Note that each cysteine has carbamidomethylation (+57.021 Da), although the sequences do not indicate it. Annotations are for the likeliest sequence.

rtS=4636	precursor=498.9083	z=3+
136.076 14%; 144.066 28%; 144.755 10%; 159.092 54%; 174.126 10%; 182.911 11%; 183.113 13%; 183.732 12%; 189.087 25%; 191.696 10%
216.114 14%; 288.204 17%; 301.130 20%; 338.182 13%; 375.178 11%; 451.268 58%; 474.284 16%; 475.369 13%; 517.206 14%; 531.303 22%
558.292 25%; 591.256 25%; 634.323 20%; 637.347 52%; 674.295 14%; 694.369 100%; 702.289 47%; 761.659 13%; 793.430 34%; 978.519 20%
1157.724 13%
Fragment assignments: 694.369 is y5, 451.268 is y3, 159.092 is immonium W, 637.347 is y4, 702.289 is b6, 793.430 is y6, 558.292 is y9++, 189.087 is a2, 978.519 is y8, 301.130 is YH internal, 517.206 is b4, 136.076 is immonium Y, 674.295 is a6, 338.182 is y2
Top candidate: DTYHGQVGWIRY
Est. probability: 99%
PTMs: none; Monoisotopic mass: 1493.7052 Da; Precursor mass error: -1.4 ppm; Bond coverage: 7 of 11; Observed mass: 1493.703 Da

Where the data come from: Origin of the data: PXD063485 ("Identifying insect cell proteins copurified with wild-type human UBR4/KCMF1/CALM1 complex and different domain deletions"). The analysed material came from Trichoplusia ni. Human UBR4/KCMF1/CALM1 E4 ubiquitin ligase complexes (wild type and deletions of the KCMF1 ZZ-DZB domain, the UBR4 BS2 domain or the UBR4 UBL domain) were purified from insect cells. LC-MS identified insect proteins that copurify with the complexes, looking for proteins lost on domain deletion. Digests with three proteases were used to map the native N-termini of the copurified proteins. Each run is a combined search result covering several complex variants. Sample conditions: strain: High Five cells; material: purified recombinant human UBR4/KCMF1/CALM1 complex with copurified insect proteins; extract: HisTrap affinity and size-exclusion purification. The proteins underwent Asp-N digestion. Instrument: Orbitrap Exploris 480; fragmentation: HCD.